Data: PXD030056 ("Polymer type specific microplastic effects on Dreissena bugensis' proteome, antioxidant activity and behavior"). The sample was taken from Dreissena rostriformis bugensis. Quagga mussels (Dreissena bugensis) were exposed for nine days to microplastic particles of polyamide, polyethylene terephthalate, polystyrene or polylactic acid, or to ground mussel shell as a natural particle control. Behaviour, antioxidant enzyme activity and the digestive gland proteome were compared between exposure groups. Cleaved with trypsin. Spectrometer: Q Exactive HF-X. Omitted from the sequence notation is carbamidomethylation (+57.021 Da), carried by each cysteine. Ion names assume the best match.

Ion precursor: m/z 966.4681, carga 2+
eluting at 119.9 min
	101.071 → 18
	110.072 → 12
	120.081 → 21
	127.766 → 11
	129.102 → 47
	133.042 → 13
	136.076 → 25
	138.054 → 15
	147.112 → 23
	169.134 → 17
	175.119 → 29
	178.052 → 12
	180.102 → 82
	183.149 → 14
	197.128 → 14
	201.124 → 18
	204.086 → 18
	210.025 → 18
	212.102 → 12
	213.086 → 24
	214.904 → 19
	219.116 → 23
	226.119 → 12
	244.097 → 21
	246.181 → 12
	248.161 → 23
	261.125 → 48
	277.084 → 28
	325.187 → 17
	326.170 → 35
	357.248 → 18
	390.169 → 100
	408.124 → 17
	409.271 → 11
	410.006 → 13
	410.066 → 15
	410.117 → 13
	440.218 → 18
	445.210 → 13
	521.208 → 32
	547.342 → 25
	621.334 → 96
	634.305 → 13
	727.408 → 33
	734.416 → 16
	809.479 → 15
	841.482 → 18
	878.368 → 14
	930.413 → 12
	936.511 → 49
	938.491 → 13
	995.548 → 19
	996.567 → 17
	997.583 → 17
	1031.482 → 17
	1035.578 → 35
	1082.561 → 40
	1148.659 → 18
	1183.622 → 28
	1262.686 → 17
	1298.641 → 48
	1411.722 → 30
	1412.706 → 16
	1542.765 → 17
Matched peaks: 129.102 [y1-H2O] | 136.076 [immonium Y] | 147.112 [y1] | 197.128 [b2-CH4SO] | 246.181 [y2] | 261.125 [b2] | 326.170 [b3-CH4SO] | 390.169 [b3] | 408.124 [internal M[Oxidation]EM] | 521.208 [b4] | 547.342 [y5] | 809.479 [y7] | 995.548 [y9] | 1082.561 [y10] | 1183.622 [y11] | 1298.641 [y12] | 1411.722 [y13] | 1542.765 [y14]
Sequence: LM[Oxidation]EMLDTSGEYVTSLVK
Probability correct: 0.99
Alternative assignments: none
PTMs: oxidation on M2; Formula: C83H138N18O30S2; Error: -2.6 ppm; Share of listed intensity explained: 37%